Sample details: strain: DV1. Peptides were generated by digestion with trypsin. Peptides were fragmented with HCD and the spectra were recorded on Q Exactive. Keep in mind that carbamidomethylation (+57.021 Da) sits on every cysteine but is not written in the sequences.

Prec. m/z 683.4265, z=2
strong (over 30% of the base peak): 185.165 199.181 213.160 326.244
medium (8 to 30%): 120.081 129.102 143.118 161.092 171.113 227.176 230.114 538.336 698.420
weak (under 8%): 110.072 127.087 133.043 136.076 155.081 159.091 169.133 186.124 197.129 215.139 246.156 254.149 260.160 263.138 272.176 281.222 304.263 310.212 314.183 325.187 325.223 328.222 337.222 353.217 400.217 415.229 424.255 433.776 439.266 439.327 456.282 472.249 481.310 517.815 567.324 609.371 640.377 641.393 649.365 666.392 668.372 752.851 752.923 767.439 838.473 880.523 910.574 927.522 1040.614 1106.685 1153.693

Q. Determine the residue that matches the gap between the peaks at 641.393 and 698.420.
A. The difference is 57.027, which corresponds to glycine (G), residue mass 57.021.

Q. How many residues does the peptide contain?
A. The peptide is 14 residues long.

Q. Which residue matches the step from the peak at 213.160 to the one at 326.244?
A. Taking the difference yields 113.084, in agreement with leucine or isoleucine (L/I), residue mass 113.084.

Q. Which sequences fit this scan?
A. LVLITQGKGPVVAA (99%)

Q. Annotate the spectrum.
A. 127.087 [internal GP-CO], 143.118 [internal VA-CO], 155.081 [internal GP], 161.092 [y2], 169.133 [internal PV-CO], 171.113 [internal VA], 185.165 [a2], 186.124 [internal GK], 197.129 [internal PV], 199.181 [internal LI-CO], 213.160 [b2], 215.139 [internal IT], 227.176 [internal LI], 230.114 [internal TQ], 254.149 [internal GPV], 260.160 [y3], 310.212 [internal LIT-H2O], 314.183 [internal QGK], 326.244 [b3], 328.222 [internal LIT], 353.217 [internal GPVV], 400.217 [internal ITQG], 415.229 [internal TQGK], 439.327 [b4], 456.282 [y5], 641.393 [y7], 698.420 [y8], 910.574 [b9], 927.522 [y10], 1040.614 [y11], 1106.685 [b11], 1153.693 [y12]

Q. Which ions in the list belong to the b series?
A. b2, b3, b4, b9 and b11.

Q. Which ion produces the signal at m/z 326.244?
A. m/z 326.244 is b3: the first 3 residues (LVL), charge 1+.